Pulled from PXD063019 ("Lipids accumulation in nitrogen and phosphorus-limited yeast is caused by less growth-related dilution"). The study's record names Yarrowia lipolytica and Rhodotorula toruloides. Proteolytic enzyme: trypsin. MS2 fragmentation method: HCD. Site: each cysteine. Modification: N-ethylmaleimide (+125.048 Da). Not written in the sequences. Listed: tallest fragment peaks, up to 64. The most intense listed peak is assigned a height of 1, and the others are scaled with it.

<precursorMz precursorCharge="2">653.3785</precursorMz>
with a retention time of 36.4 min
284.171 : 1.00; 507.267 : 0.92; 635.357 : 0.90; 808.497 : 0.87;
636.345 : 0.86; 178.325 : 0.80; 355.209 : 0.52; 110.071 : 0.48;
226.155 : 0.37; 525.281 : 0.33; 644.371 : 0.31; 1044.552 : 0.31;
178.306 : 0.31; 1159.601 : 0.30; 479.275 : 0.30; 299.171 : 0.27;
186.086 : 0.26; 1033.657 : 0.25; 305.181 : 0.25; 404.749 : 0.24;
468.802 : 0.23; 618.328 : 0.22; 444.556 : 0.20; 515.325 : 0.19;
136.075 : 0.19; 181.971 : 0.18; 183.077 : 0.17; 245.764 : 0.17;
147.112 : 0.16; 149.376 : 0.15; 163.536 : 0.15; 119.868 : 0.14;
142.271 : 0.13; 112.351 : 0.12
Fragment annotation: 147.112: y1, 186.086: b2, 305.181: y3, 404.749: y8^2, 468.802: y9^2, 515.325: y5, 644.371: parent-18^2, 808.497: y8, 1033.657: y10
Call: ANSPKPPVPLTGK
Probability correct: 99%
Modifications: none
Formula: C59H100N16O17
Mass error: -2.1 ppm
Intensity explained: 22%
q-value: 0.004
Order taken from the database: A1-N2, P6-V8, P9-L10, T11-G12